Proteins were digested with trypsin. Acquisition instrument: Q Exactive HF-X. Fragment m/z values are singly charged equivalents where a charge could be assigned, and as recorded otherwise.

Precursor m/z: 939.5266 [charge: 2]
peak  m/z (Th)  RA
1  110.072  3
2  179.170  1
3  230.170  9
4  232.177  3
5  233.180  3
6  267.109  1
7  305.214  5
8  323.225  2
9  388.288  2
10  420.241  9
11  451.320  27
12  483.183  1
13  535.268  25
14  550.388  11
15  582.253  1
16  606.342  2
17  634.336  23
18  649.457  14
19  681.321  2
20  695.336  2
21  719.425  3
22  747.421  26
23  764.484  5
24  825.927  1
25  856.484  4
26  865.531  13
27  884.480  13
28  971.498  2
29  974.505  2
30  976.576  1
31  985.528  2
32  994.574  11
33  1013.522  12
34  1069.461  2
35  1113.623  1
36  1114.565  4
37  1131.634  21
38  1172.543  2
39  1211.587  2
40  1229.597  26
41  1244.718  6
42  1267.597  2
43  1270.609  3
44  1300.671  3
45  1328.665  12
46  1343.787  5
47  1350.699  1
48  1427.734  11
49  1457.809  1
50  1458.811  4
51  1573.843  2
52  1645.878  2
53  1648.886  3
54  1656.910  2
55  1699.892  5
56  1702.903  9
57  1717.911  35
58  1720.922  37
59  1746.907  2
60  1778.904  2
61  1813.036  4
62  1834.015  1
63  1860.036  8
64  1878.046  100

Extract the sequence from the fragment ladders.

Neutral precursor mass: 1877.039 Da, from m/z 939.5266 at charge 2+.

For the y series, read from the C-terminus and start from water plus a proton (19.018):
y1 451.320: +432.302 = K(+304.21)
y2 550.388: +99.068 = V
y3 649.457: +99.069 = V
y4 764.484: +115.027 = D
y5 865.531: +101.047 = T
y6 994.574: +129.043 = E
y7 1131.634: +137.060 = H
y8 1244.718: +113.084 = L/I
y9 1343.787: +99.069 = V
y10 1458.811: +115.024 = D
Subtract the last y ion from the whole peptide (MH+): 419.23 = D with the terminal +304.21

Beginning at a proton (1.007), read the b ions from the N-terminus:
b1 420.241: +419.234 = D with the terminal +304.21
b2 535.268: +115.027 = D
b3 634.336: +99.068 = V
b4 747.421: +113.085 = L/I
b5 884.480: +137.059 = H
b6 1013.522: +129.042 = E
b7 1114.565: +101.043 = T
b8 1229.597: +115.032 = D
b9 1328.665: +99.068 = V
b10 1427.734: +99.069 = V
MH+ less water exceeds the last b ion by 432.30, corresponding to K(+304.21)

It matches (+304.21)-DDVIHETDVVK(+304.21), which is 1877.039 Da by calculation. The mass differences alone cannot distinguish L from I.

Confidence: 99%
Assignments:
  1878.046 p
  451.320 y1
  1229.597 b8
  747.421 b4
  535.268 b2
  634.336 b3
  1131.634 y7
  649.457 y3
  865.531 y5
  884.480 b5
  1328.665 b9
  1013.522 b6
  550.388 y2
  994.574 y6
  1427.734 b10
  420.241 b1
  1244.718 y8
  305.214 cleaved tag
  764.484 y4
  1343.787 y9
  1458.811 y10
  1114.565 b7
  856.484 a5
  719.425 a4
  1300.671 a9
  110.072 imm(H)
  606.342 a3
  985.528 a6
  1211.587 b8-H2O
  483.183 internal-HETD
  267.109 internal-HE
  1113.623 y7-H2O